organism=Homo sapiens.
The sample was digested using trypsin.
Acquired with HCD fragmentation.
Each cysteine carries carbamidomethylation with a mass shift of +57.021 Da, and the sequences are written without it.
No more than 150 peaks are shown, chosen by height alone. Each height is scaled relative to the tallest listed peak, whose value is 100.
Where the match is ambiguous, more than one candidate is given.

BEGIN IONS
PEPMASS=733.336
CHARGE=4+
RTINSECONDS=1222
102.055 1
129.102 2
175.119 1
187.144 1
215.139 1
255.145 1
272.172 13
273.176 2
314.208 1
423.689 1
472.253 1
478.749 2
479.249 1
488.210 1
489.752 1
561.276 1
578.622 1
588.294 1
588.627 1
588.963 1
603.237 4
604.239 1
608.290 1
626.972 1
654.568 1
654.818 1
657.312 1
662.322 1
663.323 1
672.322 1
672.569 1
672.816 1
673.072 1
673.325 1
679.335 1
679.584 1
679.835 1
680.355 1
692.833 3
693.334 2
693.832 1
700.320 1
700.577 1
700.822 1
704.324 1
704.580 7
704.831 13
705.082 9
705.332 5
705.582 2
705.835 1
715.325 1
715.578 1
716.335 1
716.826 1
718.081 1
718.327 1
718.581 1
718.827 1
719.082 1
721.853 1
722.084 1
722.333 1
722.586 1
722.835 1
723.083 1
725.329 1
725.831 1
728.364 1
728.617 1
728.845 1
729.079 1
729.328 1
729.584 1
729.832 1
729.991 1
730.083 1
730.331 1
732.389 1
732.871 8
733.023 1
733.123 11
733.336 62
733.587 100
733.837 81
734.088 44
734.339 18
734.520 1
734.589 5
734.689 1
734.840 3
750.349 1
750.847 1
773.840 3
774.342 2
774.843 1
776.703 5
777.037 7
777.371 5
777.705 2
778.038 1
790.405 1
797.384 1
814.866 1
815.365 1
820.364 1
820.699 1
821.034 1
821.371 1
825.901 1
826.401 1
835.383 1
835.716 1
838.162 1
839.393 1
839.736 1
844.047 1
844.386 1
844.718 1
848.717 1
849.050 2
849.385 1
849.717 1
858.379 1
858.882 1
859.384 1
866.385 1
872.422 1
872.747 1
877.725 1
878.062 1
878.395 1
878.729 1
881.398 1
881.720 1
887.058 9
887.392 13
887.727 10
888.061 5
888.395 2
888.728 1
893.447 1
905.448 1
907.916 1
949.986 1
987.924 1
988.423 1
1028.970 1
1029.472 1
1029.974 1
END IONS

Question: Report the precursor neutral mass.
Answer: 2929.315 Da. Working: subtract the proton mass 1.00728 from the m/z, then multiply by 4.

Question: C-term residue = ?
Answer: Arginine, R.

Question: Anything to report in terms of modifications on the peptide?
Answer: No, none to report.

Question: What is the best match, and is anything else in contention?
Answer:
#1 DERSDSRAQAVSEDAGGNEGRAAEAEPR, probability 0.99

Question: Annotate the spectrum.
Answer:
102.055: imm(E)
175.119: y1
255.145: y2-NH3
272.172: y2
273.176: y2 isotope
423.689: b7++
472.253: y4
478.749: y9++
479.249: y9++ isotope
488.210: b4
603.237: b5
604.239: b5 isotope
608.290: b11++
657.312: y13++
672.322: y26++++
672.569: y26++++ isotope
672.816: y26++++ 2nd isotope
673.072: y26++++ 3rd isotope
692.833: y14++
693.334: y14++ isotope
693.832: y14++ 2nd isotope
704.580: y27++++
704.831: y27++++ isotope
705.082: y27++++ 2nd isotope
705.332: y27++++ 3rd isotope
729.079: precursor-NH3++++
729.328: precursor-NH3++++ isotope
729.584: precursor-NH3++++ 2nd isotope
729.832: precursor-NH3++++ 3rd isotope
729.991: b21+++
730.331: b21+++ isotope
733.336: precursor++++
733.587: precursor++++ isotope
733.837: precursor++++ 2nd isotope
734.088: precursor++++ 3rd isotope
750.349: y15++
750.847: y15++ isotope
773.840: b14++
774.342: b14++ isotope
774.843: b14++ 2nd isotope
776.703: y23+++
777.037: y23+++ isotope
777.371: y23+++ 2nd isotope
777.705: y23+++ 3rd isotope
814.866: y16++
815.365: y16++ isotope
820.364: b24+++
820.699: b24+++ isotope
821.034: b24+++ 2nd isotope
821.371: b24+++ 3rd isotope
844.047: b25+++
844.386: b25+++ isotope
844.718: b25+++ 2nd isotope
858.379: y17++
858.882: y17++ isotope
859.384: y17++ 2nd isotope
866.385: b17++
887.058: b26+++
887.392: b26+++ isotope
887.727: b26+++ 2nd isotope
888.061: b26+++ 3rd isotope
907.916: y18++
987.924: b19++
988.423: b19++ isotope